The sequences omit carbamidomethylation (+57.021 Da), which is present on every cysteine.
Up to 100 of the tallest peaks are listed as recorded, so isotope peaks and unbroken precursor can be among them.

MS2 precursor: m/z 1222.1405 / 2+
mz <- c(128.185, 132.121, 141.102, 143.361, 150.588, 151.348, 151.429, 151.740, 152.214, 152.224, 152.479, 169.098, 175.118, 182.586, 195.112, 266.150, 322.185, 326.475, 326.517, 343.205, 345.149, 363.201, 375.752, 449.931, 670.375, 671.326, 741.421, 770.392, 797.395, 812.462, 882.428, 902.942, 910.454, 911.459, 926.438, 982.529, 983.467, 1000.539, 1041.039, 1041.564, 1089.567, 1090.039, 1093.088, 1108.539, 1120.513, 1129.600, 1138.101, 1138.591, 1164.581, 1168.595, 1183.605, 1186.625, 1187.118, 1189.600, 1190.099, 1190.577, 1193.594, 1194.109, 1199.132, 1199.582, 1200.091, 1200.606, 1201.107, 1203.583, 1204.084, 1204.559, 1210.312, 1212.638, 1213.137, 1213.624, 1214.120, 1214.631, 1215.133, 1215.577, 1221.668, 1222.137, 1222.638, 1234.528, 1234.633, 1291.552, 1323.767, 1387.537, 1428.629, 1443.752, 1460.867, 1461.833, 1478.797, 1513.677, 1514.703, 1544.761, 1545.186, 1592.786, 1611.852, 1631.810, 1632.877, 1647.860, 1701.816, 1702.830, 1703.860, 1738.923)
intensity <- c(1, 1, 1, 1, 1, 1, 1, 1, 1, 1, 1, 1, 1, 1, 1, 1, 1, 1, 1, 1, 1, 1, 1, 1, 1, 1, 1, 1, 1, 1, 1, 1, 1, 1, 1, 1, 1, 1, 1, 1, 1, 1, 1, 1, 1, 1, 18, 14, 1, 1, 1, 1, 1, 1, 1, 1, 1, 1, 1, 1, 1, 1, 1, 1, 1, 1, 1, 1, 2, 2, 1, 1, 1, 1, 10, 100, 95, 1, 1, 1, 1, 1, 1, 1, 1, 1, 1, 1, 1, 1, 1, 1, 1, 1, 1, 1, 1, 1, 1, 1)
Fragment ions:
- y1, 175.118
- y3, 343.205
- y7, 797.395
- y8, 926.438
- y9, 983.467
- y10, 1120.513
- y13, 1443.752
- y14, 1544.761
- y15, 1631.810
- y16, 1702.830
- y20^2, 1041.039
- y21^2, 1089.567
- y22^2, 1138.101
- y23^2, 1186.625
- b2, 169.098
- b3, 266.150
- b4, 363.201
- b8, 741.421
- b9, 812.462
- b11, 1000.539
- b14, 1323.767
- y11-H2O, 1215.577
- y22-NH3^2, 1129.600
- b11-H2O, 982.529
- a2, 141.102
- parent-H2O^2, 1213.137
- parent-NH3^2, 1213.624
- parent^2, 1222.137
- int(PP), 195.112
- y23^2 M+1, 1187.118
- parent-NH3^2 M+1, 1214.120
- parent-NH3^2 M+2, 1214.631
- parent-NH3^2 M+3, 1215.133
- parent^2 M+1, 1222.638
Leading candidate: APPPPPLAASTPLLHGEFGSYPAR
Probability: 0.60

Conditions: The sample: run type: standard. Dissociation method: HCD. These are synthetic peptides, not a digest.